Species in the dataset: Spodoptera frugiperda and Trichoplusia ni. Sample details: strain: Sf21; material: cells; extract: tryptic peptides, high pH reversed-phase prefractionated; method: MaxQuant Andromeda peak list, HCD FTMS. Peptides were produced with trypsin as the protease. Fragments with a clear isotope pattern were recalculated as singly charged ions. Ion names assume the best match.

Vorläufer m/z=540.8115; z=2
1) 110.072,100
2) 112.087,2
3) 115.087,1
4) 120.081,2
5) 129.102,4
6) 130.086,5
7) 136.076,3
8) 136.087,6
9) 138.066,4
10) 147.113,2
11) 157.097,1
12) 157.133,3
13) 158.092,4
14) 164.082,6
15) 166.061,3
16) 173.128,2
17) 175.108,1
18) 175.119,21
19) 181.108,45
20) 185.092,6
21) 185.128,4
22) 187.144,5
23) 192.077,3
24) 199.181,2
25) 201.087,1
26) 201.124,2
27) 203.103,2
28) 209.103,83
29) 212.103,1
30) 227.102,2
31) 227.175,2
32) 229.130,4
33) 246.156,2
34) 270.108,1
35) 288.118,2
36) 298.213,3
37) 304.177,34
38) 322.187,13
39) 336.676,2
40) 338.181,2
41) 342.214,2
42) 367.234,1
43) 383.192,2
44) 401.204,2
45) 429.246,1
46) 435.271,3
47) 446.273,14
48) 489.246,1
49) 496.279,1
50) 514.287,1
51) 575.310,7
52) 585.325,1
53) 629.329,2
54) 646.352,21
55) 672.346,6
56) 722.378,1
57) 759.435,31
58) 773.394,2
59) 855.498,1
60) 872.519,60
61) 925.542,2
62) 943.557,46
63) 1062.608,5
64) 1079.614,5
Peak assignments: 175.12 [y1 +R]; 246.16 [y2 +A]; 446.27 [y4 +SL]; 575.31 [y5 +E]; 646.35 [y6 +A]; 759.44 [y7 +L]; 872.52 [y8 +L]; 943.56 [y9 +A]; 209.10 [b2 +HA]; 322.19 [b3 +L]; 435.27 [b4 +L]; 722.38 [b7 +AES]; 158.09 [y1-NH3]; 229.13 [y2-NH3]; 342.21 [y3-NH3]; 429.25 [y4-NH3]; 629.33 [y6-NH3]; 855.50 [y8-NH3]; 925.54 [y9-H2O]; 304.18 [b3-H2O]; 181.11 [a2]; 157.13 [internal AL-CO]; 173.13 [internal SL-CO]; 185.13 [internal AL]; 199.18 [internal LL-CO]; 201.09 [internal AE]; 201.12 [internal SL]; 227.18 [internal LL]; 270.11 [internal AES-H2O]; 288.12 [internal AES]; 298.21 [internal ALL]; 401.20 [internal LAES]; 110.07 [immonium H]; 112.09 [immonium R-NH3]
Hits:
#1 HALLAESLAR: firm, 99%
Formula: C47H81N15O14 | Calculated mass: 1079.6087 Da | Error: -0.3 ppm | Explained intensity: 85% | Protein match: Spectrin beta chain, non-erythrocytic 1 (LOC118278469, A0A9R0E5Y1) | Observed mass: 1079.608 Da